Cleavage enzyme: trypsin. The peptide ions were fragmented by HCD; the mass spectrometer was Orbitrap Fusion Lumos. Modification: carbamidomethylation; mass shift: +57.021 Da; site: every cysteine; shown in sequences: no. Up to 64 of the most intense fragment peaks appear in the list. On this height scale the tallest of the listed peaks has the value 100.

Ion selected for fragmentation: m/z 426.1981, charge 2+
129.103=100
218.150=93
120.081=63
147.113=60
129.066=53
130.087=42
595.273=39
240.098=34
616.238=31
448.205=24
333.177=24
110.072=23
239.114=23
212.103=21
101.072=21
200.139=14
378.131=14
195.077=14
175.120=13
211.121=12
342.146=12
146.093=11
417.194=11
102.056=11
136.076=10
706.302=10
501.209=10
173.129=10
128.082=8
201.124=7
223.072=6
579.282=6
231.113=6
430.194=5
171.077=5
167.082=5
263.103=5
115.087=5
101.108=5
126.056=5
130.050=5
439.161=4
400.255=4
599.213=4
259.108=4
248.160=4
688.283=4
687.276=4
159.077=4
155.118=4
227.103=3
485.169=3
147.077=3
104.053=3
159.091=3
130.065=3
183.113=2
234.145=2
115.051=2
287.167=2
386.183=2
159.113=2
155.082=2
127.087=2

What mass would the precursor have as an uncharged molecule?
850.382 Da, the result of (m/z minus 1.00728) times 2.

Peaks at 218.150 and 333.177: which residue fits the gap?
Difference 115.027, in line with aspartate (D) (residue mass 115.027).

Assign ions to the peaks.
101.072 [a1], 101.108 [imm. K], 120.081 [imm. F], 129.103 [y1-18], 130.087 [y1-17], 147.113 [y1], 200.139 [y2-18], 201.124 [y2-17], 218.150 [y2], 239.114 [b2-18], 240.098 [b2-17], 263.103 [int FD], 333.177 [y3], 378.131 [int FDD], 386.183 [b3-18], 417.194 [precursor-18^2], 430.194 [y4-18], 448.205 [y4], 501.209 [b4-18], 595.273 [y5], 616.238 [b5-18], 687.276 [b6-18], 706.302 [y6-17]

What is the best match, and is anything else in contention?
QQFDDAK
Confidence: confident, 99%
Other possibilities: -